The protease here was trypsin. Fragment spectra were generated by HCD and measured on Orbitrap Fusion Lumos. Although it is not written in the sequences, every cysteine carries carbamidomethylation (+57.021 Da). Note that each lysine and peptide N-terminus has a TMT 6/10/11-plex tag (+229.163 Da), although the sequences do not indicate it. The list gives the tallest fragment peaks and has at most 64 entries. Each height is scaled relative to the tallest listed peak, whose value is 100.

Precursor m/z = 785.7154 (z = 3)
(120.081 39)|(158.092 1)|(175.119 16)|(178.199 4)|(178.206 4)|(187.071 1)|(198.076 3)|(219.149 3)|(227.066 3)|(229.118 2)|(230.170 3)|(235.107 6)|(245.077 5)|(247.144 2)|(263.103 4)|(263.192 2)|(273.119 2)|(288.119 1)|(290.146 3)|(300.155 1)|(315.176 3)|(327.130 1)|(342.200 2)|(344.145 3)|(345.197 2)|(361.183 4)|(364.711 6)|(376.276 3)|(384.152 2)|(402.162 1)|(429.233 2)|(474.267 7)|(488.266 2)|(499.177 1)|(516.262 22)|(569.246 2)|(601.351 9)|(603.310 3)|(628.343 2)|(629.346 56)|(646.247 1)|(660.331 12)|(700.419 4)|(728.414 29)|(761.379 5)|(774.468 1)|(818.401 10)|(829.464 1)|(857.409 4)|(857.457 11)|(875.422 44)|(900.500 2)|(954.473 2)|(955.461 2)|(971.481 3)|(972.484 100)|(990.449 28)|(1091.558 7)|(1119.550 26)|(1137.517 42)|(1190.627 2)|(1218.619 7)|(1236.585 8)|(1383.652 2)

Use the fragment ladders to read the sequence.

Precursor m/z 785.7154, charge 3+, neutral mass 2354.124 Da.

The y-ion series, read from the C-terminus, with a start of 19.018 (water plus a proton):
y1 175.119: +156.101 = R
y2 290.146: +115.027 = D
y3 361.183: +71.037 = A
y4 474.267: +113.084 = L/I
y5 603.310: +129.043 = E
y6 660.331: +57.021 = G
y7 761.379: +101.048 = T
y8 818.401: +57.022 = G
y9 875.422: +57.021 = G
y10 990.449: +115.027 = D
y11 1137.517: +147.068 = F
y12 1236.585: +99.068 = V
y13 1383.652: +147.067 = F
From: last y ion; to: whole peptide (MH+); difference: 971.48 = a stretch that the mass alone does not identify

b series read N-terminus first; origin at a proton (1.007):
b1 345.197: +344.190 = D with the terminal +229.16
b3 516.262: +171.065 = possibly G + N
b4 629.346: +113.084 = L/I
b5 728.414: +99.068 = V
b6 857.457: +129.043 = E
b7 972.484: +115.027 = D
b8 1119.550: +147.066 = F
b9 1218.619: +99.069 = V

From these steps alone: D<gap 171.065>LVEDFVFDGGTGELADR. L is written for L/I.

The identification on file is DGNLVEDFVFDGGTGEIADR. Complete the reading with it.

GN accounts for the 171.065 gap (calc. 171.064).
Peptide mass: 2354.123 Da (calculated).

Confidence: very strong, 99%
Explained peaks: 120.081 -> immonium F | 158.092 -> y1-NH3 | 175.119 -> y1 | 187.071 -> internal GE | 219.149 -> internal FV-CO | 227.066 -> internal ED-H2O | 229.118 -> internal VE | 230.170 -> intact tag | 235.107 -> internal DF-CO | 245.077 -> internal ED | 247.144 -> internal FV | 263.103 -> internal DF | 273.119 -> y2-NH3 | 288.119 -> internal TGE | 290.146 -> y2 | 300.155 -> internal GEI | 342.200 -> internal LVE | 344.145 -> internal VED | 345.197 -> b1 | 361.183 -> y3 | 474.267 -> y4 | 488.266 -> a3 | 516.262 -> b3 | 601.351 -> a4 | 603.310 -> y5 | 629.346 -> b4 | 660.331 -> y6 | 700.419 -> a5 | 728.414 -> b5 | 761.379 -> y7 | 818.401 -> y8 | 829.464 -> a6 | 857.409 -> y9-H2O | 857.457 -> b6 | 875.422 -> y9 | 954.473 -> b7-H2O | 955.461 -> b7-NH3 | 972.484 -> b7 | 990.449 -> y10 | 1091.558 -> a8 | 1119.550 -> b8 | 1137.517 -> y11 | 1190.627 -> a9 | 1218.619 -> b9 | 1236.585 -> y12 | 1383.652 -> y13